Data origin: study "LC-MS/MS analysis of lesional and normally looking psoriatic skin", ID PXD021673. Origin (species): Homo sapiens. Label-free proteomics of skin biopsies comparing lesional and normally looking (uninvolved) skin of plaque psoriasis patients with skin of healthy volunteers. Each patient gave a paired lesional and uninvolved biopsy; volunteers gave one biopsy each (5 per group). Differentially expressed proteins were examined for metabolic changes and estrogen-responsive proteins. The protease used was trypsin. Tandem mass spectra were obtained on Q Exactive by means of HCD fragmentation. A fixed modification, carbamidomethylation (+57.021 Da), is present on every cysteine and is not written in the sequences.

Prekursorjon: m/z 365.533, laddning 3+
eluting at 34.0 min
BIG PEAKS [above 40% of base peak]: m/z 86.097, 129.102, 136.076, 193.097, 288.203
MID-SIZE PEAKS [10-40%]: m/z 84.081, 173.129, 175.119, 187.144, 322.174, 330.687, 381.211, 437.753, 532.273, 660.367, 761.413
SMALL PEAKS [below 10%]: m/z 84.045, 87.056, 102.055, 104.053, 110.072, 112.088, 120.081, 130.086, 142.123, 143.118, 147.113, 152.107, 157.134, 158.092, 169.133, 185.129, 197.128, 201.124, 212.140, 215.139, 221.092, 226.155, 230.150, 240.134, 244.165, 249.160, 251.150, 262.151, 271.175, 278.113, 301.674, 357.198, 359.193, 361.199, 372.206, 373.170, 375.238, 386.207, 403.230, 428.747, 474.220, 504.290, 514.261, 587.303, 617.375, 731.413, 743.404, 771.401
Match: GYLTKEDLR
Probability: 0.99
PTMs: none
Formula: C48H79N13O16
Backbone bonds with an ion: 7 of 8
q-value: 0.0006
Protein: Protein S100-A10 (S100A10, P60903)
Neutral mass: 1093.577 Da
Order not shown by the fragments: G1-Y2
Identified fragments: 175.119: y(1) +R; 288.203: y(2) +L; 403.230: y(3) +D; 532.273: y(4) +E; 660.367: y(5) +K; 330.687: y(5)^2; 761.413: y(6) +T; 381.211: y(6)^2; 437.753: y(7)^2 +L; 221.092: b(2) +GY; 158.092: y(1)-NH3; 271.175: y(2)-NH3; 386.207: y(3)-NH3; 514.261: y(4)-H2O; 322.174: y(5)-NH3^2; 743.404: y(6)-H2O; 372.206: y(6)-H2O^2; 428.747: y(7)-H2O^2; 193.097: a(2); 187.144: int(LT-CO); 197.128: int(LT-H2O); 212.140: int(TK-H2O); 215.139: int(LT); 230.150: int(TK); 359.193: int(TKE); 373.170: int(KED); 474.220: int(TKED); 84.045: E-H2O immonium; 84.081: K-NH3 immonium; 86.097: L/I immonium; 102.055: E immonium; 112.088: R-NH3 immonium; 136.076: Y immonium